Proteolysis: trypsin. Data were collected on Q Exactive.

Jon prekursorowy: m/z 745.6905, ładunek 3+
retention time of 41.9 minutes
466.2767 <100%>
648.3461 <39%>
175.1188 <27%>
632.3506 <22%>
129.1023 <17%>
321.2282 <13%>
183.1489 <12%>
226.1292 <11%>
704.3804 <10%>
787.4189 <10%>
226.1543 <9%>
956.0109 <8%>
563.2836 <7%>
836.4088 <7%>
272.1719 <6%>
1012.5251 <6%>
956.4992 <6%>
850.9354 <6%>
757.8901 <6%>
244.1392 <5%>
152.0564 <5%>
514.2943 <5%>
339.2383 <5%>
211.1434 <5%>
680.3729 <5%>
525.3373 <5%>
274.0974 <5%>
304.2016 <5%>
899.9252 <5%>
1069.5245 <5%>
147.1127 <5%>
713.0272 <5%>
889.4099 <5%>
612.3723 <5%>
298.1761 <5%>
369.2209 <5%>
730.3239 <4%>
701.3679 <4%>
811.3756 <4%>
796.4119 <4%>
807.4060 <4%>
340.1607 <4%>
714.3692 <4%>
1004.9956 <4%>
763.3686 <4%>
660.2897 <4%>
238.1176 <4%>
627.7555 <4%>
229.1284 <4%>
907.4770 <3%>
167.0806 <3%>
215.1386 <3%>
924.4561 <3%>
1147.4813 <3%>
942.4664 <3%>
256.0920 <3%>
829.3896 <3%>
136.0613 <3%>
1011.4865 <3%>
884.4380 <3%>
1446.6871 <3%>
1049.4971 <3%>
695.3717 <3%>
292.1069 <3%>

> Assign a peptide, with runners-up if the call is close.
KPLSVSPSTDGLRS(ph)PS(ph)PPPR (confident, 99%)

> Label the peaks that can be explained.
175.1188 -> y(1); 272.1719 -> y(2); 369.2209 -> y(3); 466.2767 -> y(4); 730.3239 -> y(6); 226.1543 -> b(2); 339.2383 -> b(3); 525.3373 -> b(5); 612.3723 -> b(6); 1012.5251 -> b(10); 632.3506 -> y(6)-H3PO4; 563.2836 -> y(10)-H3PO4^2+; 763.3686 -> y(14)-H3PO4^2+; 899.9252 -> y(17)-H3PO4^2+; 1004.9956 -> y(19)-H3PO4^2+; 321.2282 -> b(3)-H2O; 298.1761 -> b(6)-NH3^2+; 704.3804 -> b(14)-H3PO4^2+; 836.4088 -> b(16)-H3PO4^2+; 713.0272 -> p-H3PO4^3+; 183.1489 -> internal-PL-CO; 211.1434 -> internal-PL

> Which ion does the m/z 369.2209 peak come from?
Identity of m/z 369.2209: y(3) - the last 3 residues (PPR), charge 1+.

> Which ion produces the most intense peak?
That's y(4) at m/z 466.2767, in other words the last 4 residues (PPPR), charge 1+.